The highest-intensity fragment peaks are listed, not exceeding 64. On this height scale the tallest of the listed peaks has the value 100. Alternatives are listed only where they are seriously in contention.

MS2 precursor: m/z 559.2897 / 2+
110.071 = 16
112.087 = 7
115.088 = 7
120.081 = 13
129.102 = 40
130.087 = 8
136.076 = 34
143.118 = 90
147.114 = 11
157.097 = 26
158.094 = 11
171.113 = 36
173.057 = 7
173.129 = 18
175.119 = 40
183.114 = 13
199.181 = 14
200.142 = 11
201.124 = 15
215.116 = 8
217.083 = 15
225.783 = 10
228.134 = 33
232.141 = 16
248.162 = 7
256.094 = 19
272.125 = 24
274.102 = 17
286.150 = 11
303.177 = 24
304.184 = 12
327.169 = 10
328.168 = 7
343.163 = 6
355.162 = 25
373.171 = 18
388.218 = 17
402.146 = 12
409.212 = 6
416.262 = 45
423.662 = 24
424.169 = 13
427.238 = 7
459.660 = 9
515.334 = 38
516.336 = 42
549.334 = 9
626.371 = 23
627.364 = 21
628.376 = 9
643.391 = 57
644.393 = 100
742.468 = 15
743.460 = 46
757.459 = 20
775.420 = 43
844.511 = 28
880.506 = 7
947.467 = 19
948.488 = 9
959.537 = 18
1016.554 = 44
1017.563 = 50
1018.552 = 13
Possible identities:
1. GLGDPESTLTK (confidence 99%)
Molecular formula: C47H80N12O19
Explained intensity: 23%
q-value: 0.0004
Observed mass: 1116.565 Da
Residues whose order the peaks leave open: G1-L2, P5-E6, S7-L9
Peak identities: 129.10: y1-H2O, 130.09: y1-NH3, 143.12: a2, 147.11: y1, 171.11: b2, 200.14: a3, 228.13: b3, 248.16: y2, 343.16: b4, 388.22: y7(2+), 549.33: y5, 775.42: y7, 947.47: y9
Probable second peptide in the scan: VGDTVQVIAGR, 2+, precursor 557.81. Ions: 157.10: b2, 175.12: y1, 232.14: y2, 272.13: b3, 303.18: y3, 373.17: b4, 416.26: y4, 515.33: y5, 643.39: y6

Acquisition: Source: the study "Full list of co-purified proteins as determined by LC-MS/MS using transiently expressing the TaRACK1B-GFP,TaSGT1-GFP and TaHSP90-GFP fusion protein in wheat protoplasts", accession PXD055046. Derived from Triticum aestivum. Recorded for this sample: material: protoplasts; genotype: transient expression of TaSGT1-GFP; treatment: bait TaSGT1-GFP; time: 16 h after transfection; extract: immunoprecipitation eluate. Digestion was done with trypsin. Ions fragmented via HCD.